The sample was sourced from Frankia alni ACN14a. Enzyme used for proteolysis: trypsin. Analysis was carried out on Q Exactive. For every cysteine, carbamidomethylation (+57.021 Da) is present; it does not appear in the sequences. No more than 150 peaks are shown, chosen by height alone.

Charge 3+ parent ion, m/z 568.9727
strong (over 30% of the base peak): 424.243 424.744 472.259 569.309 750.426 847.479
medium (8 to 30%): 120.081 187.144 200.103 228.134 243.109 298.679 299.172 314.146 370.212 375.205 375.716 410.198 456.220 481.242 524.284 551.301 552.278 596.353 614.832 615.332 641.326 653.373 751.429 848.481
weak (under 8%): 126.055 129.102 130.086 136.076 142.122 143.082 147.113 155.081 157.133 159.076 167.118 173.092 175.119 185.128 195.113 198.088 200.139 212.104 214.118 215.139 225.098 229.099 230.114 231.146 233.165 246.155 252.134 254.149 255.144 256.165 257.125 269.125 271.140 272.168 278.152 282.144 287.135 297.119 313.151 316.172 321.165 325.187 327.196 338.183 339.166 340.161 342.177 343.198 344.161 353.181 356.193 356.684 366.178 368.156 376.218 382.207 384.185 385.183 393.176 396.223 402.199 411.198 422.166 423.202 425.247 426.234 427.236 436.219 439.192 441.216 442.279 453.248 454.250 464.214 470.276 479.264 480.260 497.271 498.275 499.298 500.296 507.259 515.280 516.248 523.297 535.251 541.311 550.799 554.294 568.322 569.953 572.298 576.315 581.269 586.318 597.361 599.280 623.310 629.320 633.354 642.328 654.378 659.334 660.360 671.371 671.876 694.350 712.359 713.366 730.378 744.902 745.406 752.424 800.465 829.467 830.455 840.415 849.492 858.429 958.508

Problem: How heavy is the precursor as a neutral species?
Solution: 1703.896 Da, obtained as 3 × (m/z − 1.00728).

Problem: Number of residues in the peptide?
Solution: 19 residues in total.

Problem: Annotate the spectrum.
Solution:
| m/z | ion |
|---|---|
| 175.12 | y1 +R |
| 442.28 | y4 +GLP |
| 499.30 | y5 +G |
| 596.35 | y6 +P |
| 298.68 | y6²⁺ |
| 653.37 | y7 +G |
| 750.43 | y8 +P |
| 375.72 | y8²⁺ |
| 847.48 | y9 +P |
| 424.24 | y9²⁺ |
| 215.14 | b2 +IT |
| 343.20 | b4 +GA |
| 515.28 | b6 +TA |
| 572.30 | b7 +G |
| 659.33 | b8 +S |
| 730.38 | b9 +A |
| 858.43 | b10 +Q |
| 255.14 | y2-NH3 |
| 830.46 | y9-NH3 |
| 958.51 | y10-NH3 |
| 254.15 | b3-H2O |
| 325.19 | b4-H2O |
| 426.23 | b5-H2O |
| 497.27 | b6-H2O |
| 554.29 | b7-H2O |
| 641.33 | b8-H2O |
| 712.36 | b9-H2O |
| 840.42 | b10-H2O |
| 187.14 | a2 |
| 155.08 | internal-PG |
| 159.08 | internal-TG |
| 167.12 | internal-PP-CO |
| 173.09 | internal-AT |
| 195.11 | internal-PP |
| 200.10 | internal-AQ |
| 212.10 | internal-GPG |
| 228.13 | internal-GGL |
| 230.11 | internal-TGA |
| 252.13 | internal-PPG |
| 269.13 | internal-GPGG |
| 287.14 | internal-SAQ |
| 366.18 | internal-PGPGG |
| 384.19 | internal-SAQP |
| 479.26 | internal-PGPGGL |
| 376.22 | y8²⁺ iso1 |
| 424.74 | y9²⁺ iso1 |
| 425.25 | y9²⁺ iso2 |
| 597.36 | y6 iso1 |
| 642.33 | b8-H2O iso1 |
| 654.38 | y7 iso1 |
| 713.37 | b9-H2O iso1 |
| 751.43 | y8 iso1 |
| 848.48 | y9 iso1 |
| 849.49 | y9 iso2 |

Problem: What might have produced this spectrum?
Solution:
1. ITGATAGSAQPPGPGGLPR, near certain

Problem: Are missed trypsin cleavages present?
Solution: Missed cleavages: none.

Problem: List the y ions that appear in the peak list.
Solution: y1, y4, y5, y6, y7, y8 and y9.